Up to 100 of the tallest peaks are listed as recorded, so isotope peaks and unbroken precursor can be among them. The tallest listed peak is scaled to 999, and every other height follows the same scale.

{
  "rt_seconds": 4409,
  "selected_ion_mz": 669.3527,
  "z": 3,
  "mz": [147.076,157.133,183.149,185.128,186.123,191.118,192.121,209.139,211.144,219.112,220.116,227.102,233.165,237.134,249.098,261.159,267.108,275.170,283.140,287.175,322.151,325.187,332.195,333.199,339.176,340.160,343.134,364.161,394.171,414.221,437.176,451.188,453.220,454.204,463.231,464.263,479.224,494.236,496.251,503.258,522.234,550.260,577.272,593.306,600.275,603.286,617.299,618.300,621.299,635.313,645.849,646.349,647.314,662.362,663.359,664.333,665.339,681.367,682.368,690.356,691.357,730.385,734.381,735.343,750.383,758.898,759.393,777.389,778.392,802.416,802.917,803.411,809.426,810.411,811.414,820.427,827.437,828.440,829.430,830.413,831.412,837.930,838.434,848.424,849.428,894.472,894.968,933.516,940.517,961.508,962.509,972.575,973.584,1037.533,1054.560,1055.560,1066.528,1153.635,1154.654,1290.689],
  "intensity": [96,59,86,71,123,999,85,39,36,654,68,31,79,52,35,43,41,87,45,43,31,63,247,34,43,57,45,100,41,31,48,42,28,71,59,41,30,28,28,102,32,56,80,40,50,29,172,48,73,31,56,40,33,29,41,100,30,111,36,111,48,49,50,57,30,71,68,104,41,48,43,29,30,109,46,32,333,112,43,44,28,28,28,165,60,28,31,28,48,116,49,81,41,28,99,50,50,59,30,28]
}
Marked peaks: 147.076 = y1 | 275.170 = y2 | 503.258 = y5 | 617.299 = y6 | 730.385 = y7 | 827.437 = y8 | 414.221 = y8^2 | 940.517 = y9 | 1054.560 = y10 | 1153.635 = y11 | 1290.689 = y12 | 645.849 = y12^2 | 758.898 = y14^2 | 802.416 = y15^2 | 894.472 = y17^2 | 219.112 = b2 | 332.195 = b3 | 1066.528 = b10 | 837.930 = b16^2 | 600.275 = y6-17 | 810.411 = y8-17 | 1037.533 = y10-17 | 750.383 = y14-17^2 | 829.430 = b16-17^2 | 191.118 = a2 | 157.133 = internal LA-28 | 183.149 = internal LP-28 | 185.128 = internal LA | 186.123 = internal GK | 209.139 = internal HV-28 | 211.144 = internal LP | 227.102 = internal PE | 233.165 = internal FL-28 | 237.134 = internal HV | 249.098 = internal EH-18 | 261.159 = internal FL | 267.108 = internal EH | 325.187 = internal NLP | 343.134 = internal NGNG | 364.161 = internal PEH | 463.231 = internal PEHV | 464.263 = internal HVNL | 496.251 = internal PINGN | 577.272 = internal PEHVN | 690.356 = internal PEHVNL | 192.121 = a2 iso1 | 220.116 = b2 iso1 | 333.199 = b3 iso1 | 618.300 = y6 iso1 | 646.349 = y12^2 iso1 | 691.357 = internal PEHVNL iso1 | 759.393 = y14^2 iso1 | 802.917 = y15^2 iso1 | 811.414 = y8-17 iso1 | 828.440 = y8 iso1 | 838.434 = b16^2 iso1 | 894.968 = y17^2 iso1 | 1055.560 = y10 iso1
Possible sequences:
1) AFLASPEHVNLPINGNGKQ | near certain, 99%
PTMs: none | Calculated mass: 2005.0381 Da | Precursor error: -0.9 ppm | Intensity explained: 72% | Protein: Glutathione S-transferase (LOC100053249, F6VSN2) | Protein's organism: Equus caballus | Precursor neutral mass: 2005.036 Da

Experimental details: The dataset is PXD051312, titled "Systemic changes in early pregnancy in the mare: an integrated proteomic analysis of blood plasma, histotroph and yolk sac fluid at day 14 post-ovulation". The sample under study is from Equus caballus. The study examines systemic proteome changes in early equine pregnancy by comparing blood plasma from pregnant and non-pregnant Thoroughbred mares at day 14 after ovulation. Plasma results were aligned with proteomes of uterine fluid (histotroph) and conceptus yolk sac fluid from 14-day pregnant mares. The peptides result from digestion with trypsin. The experiment used HCD for fragmentation.